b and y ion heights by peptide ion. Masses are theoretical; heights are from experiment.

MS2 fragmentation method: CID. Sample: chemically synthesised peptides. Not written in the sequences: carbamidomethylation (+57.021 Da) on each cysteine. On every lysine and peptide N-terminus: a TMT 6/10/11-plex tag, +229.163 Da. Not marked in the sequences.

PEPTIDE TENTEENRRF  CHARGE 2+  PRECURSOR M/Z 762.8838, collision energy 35
680.344|100 "b9 2+"
933.436|15 "b6"
804.394|12 "b5"
592.331|9 "y4"
460.260|7 "b2"
721.374|7 "y5"
1065.507|7 "y8"
602.294|6 "b8 2+"
574.303|5 "b3"
675.351|5 "b4"
1047.479|5 "b7"
1203.580|5 "b8"
533.257|4 "y8 2+"
597.779|4 "y9 2+"
322.187|2 "y2"
331.218|2 "b1"
478.288|2 "y3"
951.464|2 "y7"

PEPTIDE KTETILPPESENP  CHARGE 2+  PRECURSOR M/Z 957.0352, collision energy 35
899.504|100 "b12 2+"
1144.734|92 "b6"
769.336|57 "y7"
842.482|23 "b11 2+"
1031.650|18 "b5"
882.420|10 "y8"
1241.787|9 "b7"
672.284|8 "y6"
734.445|7 "b9 2+"
817.518|6 "b3"
777.961|5 "b10 2+"
572.871|4 "b6 2+"
621.397|3 "b7 2+"
918.566|3 "b4"
587.428|2 "b1"
1467.882|2 "b9"
669.924|1 "b8 2+"
688.476|1 "b2"
1683.957|1 "b11"